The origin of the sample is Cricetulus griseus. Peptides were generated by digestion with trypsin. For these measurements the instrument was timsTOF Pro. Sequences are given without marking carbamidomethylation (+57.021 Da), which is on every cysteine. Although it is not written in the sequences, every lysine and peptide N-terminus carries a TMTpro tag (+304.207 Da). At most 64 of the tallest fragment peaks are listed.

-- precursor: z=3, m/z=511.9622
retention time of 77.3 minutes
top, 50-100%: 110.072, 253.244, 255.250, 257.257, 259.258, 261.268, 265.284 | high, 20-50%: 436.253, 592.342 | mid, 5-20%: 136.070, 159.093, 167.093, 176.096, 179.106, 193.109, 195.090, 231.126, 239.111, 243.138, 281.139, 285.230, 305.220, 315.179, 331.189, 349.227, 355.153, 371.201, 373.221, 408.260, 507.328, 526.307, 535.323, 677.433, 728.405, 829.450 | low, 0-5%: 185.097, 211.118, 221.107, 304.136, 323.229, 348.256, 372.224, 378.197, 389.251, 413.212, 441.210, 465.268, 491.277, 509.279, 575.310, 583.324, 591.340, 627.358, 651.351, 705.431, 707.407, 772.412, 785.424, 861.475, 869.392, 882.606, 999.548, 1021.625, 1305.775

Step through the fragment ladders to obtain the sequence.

Neutral mass 1532.865 Da (precursor m/z 511.9622, 3+).

Beginning at water plus a proton (19.018), read the y ions from the C-terminus:
y ion 389.251: +370.233 = a stretch of undetermined residues
y ion 526.307: +137.056 = H
y ion 627.358: +101.051 = T
y ion 728.405: +101.047 = T
y ion 829.450: +101.045 = T
y ion 999.548: +170.098 = a gap that fits A + V, or G + L/I (order open)
Remaining mass between the last y ion and MH+: 534.32 = a gap that fits M + V, after taking off the terminal +304.21 (order open)

With a proton (1.007) as the starting point, the b ladder from the N-terminus reads:
b1 436.253: +435.246 = M with the terminal +304.21
b2 535.323: +99.070 = V
b3 592.342: +57.019 = G
b4 705.431: +113.089 = L/I

Sequence with mass gaps: MVGLTTTH(370.233 Da). I and L are not distinguished.

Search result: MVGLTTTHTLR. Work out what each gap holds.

370.233: TLR, 370.233 by calculation
Its calculated mass is 1532.867 Da, and the precursor gives 1532.865.

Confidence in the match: 0.99
Ion assignments: 110.072 imm. H, 372.224 y3-NH3+, 389.251 y3+, 408.260 a1+, 436.253 b1+, 441.210 int(TTTH), 491.277 y9-H2O++, 507.328 a2+, 509.279 y4-NH3+, 526.307 y4+, 535.323 b2+, 592.342 b3+, 627.358 y5+, 677.433 a4+, 705.431 b4+, 728.405 y6+, 829.450 y7+, 999.548 y9+